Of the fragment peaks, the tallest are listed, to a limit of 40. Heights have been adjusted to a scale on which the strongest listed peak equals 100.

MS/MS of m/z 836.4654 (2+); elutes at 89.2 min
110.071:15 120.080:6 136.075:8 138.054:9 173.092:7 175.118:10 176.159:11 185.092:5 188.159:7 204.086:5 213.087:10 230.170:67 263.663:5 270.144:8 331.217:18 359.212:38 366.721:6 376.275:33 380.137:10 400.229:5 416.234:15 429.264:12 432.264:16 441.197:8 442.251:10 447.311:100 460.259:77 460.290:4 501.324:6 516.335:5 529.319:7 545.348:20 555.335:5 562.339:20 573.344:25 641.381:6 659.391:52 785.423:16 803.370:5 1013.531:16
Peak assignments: 185.09 is internal-PD-CO, 213.09 is internal-PD, 230.17 is tag ion, 331.22 is a1, 359.21 is b1, 376.28 is y1, 432.26 is a2, 441.20 is internal-PDID, 442.25 is b2-H2O, 447.31 is y2, 460.26 is b2, 545.35 is a3, 555.34 is b3-H2O, 562.34 is y3, 573.34 is b3, 641.38 is y4-H2O, 659.39 is y4, 785.42 is b5, 1013.53 is b7
ID: [TMT6plex]-ETIPDIDPN[Deamidated]AK[TMT6plex] [confident]
Modified residues: a TMT 6/10/11-plex tag on the N-terminus, deamidation on N9 and a TMT 6/10/11-plex tag on K11; Precursor error: +1.8 ppm; Matched intensity: 77%; Bond coverage: 8 of 10; Species: Homo sapiens; Neutral mass: 1670.916 Da

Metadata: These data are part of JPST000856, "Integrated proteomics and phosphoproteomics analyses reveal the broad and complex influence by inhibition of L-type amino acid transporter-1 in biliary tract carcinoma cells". Source species: Homo sapiens. Conditions of this sample: strain: KKU-213; material: biliary tract cancer cells; extract: whole proteome. The protein sample was treated with trypsin for digestion. Measurements were performed with Q Exactive as the instrument.